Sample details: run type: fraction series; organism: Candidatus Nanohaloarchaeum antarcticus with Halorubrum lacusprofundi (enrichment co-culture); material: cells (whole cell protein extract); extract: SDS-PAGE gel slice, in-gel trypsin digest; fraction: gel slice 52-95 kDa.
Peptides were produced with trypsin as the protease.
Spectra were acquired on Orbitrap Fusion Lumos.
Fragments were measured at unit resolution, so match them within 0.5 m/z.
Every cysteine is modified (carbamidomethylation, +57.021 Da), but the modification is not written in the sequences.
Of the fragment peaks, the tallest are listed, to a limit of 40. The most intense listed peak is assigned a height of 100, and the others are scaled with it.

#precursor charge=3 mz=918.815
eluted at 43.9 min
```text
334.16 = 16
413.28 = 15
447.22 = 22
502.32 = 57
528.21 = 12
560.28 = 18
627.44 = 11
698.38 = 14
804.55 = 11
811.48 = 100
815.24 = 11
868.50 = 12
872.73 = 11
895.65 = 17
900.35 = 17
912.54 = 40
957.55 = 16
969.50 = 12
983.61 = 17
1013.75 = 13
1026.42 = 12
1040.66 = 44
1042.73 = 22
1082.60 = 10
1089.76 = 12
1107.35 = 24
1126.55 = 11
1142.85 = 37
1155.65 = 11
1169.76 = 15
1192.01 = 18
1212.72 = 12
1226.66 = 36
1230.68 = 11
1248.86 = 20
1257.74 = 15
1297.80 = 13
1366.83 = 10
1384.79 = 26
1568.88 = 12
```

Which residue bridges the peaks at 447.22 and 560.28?
It works out to 113.06, which fits leucine or isoleucine (L/I) (residue mass 113.08).

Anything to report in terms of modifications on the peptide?
No.

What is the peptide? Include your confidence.
FDALLPFPADVAISAGEGATPLVPTER
Reliability: 99%
Close rivals: nothing close

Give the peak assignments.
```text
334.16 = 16 b3
413.28 = 15 ?
447.22 = 22 b4
502.32 = 57 y4
528.21 = 12 ?
560.28 = 18 b5
627.44 = 11 ?
698.38 = 14 ?
804.55 = 11 b7
811.48 = 100 y7
815.24 = 11 ?
868.50 = 12 ?
872.73 = 11 ?
895.65 = 17 ?
900.35 = 17 ?
912.54 = 40 y8
957.55 = 16 ?
969.50 = 12 ?
983.61 = 17 y9
1013.75 = 13 ?
1026.42 = 12 ?
1040.66 = 44 y10
1042.73 = 22 ?
1082.60 = 10 ?
1089.76 = 12 ?
1107.35 = 24 ?
1126.55 = 11 ?
1142.85 = 37 ?
1155.65 = 11 ?
1169.76 = 15 y11
1192.01 = 18 ?
1212.72 = 12 ?
1226.66 = 36 y12
1230.68 = 11 ?
1248.86 = 20 ?
1257.74 = 15 b12
1297.80 = 13 y13
1366.83 = 10 ?
1384.79 = 26 y14
1568.88 = 12 y16
```